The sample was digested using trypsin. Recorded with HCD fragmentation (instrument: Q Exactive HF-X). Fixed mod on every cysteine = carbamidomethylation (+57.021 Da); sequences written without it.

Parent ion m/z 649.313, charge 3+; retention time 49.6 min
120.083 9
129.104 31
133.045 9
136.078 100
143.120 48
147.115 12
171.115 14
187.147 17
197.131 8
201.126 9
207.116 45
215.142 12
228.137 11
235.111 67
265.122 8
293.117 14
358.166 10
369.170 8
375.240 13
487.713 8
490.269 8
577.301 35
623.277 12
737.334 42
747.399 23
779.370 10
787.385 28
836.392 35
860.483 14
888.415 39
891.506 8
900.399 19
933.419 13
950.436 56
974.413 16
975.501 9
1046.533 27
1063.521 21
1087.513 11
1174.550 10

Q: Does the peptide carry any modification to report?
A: None to report.

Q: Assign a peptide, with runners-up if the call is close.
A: GLSDIRFDAAYCSDLSR [0.90]

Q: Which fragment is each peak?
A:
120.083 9 imm. F
129.104 31 n/a
133.045 9 imm. C(cam)
136.078 100 imm. Y
143.120 48 a_2
147.115 12 n/a
171.115 14 b_2
187.147 17 n/a
197.131 8 n/a
201.126 9 int. LS
207.116 45 int. AY-CO
215.142 12 n/a
228.137 11 n/a
235.111 67 int. AY
265.122 8 n/a
293.117 14 n/a
358.166 10 n/a
369.170 8 y_6^2
375.240 13 y_3
487.713 8 n/a
490.269 8 y_4
577.301 35 y_5
623.277 12 n/a
737.334 42 y_6
747.399 23 n/a
779.370 10 n/a
787.385 28 y_13^2
836.392 35 y_14-NH3^2
860.483 14 n/a
888.415 39 y_15^2
891.506 8 n/a
900.399 19 y_7
933.419 13 n/a
950.436 56 n/a
974.413 16 n/a
975.501 9 b_9
1046.533 27 b_10
1063.521 21 n/a
1087.513 11 n/a
1174.550 10 n/a